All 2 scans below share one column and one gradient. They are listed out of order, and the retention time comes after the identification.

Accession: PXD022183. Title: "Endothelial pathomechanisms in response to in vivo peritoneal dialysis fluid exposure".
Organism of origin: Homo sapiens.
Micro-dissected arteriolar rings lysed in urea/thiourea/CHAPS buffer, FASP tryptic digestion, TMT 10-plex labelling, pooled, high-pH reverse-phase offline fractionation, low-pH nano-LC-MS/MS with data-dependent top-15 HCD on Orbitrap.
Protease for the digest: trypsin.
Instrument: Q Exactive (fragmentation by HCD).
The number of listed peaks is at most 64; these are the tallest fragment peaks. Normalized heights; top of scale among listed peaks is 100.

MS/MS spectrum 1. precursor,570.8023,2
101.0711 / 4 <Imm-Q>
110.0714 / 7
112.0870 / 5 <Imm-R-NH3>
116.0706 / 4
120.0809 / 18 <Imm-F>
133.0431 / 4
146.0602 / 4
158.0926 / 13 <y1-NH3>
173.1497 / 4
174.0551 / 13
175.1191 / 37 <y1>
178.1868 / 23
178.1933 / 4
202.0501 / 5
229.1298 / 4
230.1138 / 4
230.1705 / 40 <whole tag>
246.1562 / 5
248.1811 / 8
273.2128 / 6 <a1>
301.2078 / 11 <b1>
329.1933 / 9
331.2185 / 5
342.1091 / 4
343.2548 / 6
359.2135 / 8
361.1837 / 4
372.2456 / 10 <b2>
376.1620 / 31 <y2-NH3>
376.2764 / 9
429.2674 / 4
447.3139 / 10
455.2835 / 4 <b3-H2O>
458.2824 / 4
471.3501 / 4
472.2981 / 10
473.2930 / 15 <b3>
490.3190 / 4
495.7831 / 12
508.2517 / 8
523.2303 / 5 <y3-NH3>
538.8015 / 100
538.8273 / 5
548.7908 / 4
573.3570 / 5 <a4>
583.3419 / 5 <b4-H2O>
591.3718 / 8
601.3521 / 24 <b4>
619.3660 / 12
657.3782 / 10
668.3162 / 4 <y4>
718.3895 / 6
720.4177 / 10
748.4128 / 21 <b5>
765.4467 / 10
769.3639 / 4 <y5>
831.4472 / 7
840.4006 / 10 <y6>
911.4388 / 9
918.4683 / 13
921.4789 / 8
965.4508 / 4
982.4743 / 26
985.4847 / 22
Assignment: (+229.16)-AATQFW(+31.99)R
Est. probability: 0.90
Other possibilities: none
Eluted at 63.2 min

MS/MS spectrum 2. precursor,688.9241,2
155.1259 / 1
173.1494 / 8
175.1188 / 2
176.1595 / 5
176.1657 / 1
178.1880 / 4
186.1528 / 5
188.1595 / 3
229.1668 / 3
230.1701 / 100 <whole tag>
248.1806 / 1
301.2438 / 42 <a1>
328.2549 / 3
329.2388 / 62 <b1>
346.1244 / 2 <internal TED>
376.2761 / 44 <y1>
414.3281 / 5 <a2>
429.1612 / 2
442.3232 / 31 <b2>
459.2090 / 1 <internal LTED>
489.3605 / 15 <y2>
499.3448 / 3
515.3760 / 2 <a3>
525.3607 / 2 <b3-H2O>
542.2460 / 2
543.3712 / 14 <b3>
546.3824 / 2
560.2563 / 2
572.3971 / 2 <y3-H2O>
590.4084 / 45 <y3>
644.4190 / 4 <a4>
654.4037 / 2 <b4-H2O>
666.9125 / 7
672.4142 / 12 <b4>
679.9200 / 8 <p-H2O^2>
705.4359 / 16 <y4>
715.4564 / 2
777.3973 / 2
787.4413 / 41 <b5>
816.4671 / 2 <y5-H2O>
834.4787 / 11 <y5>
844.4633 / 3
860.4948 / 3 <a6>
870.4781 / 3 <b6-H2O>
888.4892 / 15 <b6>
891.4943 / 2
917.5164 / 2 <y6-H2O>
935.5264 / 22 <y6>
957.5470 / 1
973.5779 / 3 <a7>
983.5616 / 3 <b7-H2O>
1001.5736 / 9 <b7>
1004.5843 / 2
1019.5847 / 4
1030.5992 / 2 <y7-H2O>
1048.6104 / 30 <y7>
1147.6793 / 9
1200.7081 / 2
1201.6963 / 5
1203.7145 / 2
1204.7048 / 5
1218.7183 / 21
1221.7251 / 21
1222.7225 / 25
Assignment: (+229.16)-VLTEDTLK(+229.16)
Est. probability: 0.99
Other possibilities: none
Eluted at 72.7 min